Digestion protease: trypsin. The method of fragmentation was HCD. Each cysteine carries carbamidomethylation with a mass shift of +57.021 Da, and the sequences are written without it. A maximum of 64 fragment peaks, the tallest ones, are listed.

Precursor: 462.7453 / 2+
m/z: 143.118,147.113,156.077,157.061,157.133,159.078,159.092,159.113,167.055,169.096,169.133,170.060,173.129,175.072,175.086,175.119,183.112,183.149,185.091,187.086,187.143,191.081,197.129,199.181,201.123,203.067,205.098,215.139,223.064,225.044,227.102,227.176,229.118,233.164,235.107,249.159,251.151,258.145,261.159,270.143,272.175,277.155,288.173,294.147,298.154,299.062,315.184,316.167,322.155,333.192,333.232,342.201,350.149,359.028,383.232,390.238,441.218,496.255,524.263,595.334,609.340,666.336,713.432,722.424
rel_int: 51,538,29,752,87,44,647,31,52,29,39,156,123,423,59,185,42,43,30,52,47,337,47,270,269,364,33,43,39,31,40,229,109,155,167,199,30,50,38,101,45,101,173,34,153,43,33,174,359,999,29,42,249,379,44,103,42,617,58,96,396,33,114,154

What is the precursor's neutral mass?
923.476 Da. Working: subtract the proton mass 1.00728 from the m/z, then multiply by 2.

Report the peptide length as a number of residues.
Number of residues: 7.

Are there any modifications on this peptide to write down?
The answer is no.

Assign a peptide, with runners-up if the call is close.
SDIIYWK
Certainty: highly likely, 95%

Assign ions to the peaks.
147.11 y1 | 159.09 immonium W | 175.07 a2 | 199.18 int(II-CO) | 201.12 int(DI-CO) | 203.07 b2 | 227.18 int(II) | 229.12 int(DI) | 249.16 int(IY-CO) | 277.16 int(IY) | 315.18 y2-H2O | 316.17 y2-NH3 | 322.16 int(YW-CO) | 333.19 y2 | 342.20 int(DII) | 350.15 int(YW) | 390.24 int(IIY) | 496.26 y3 | 609.34 y4 | 722.42 y5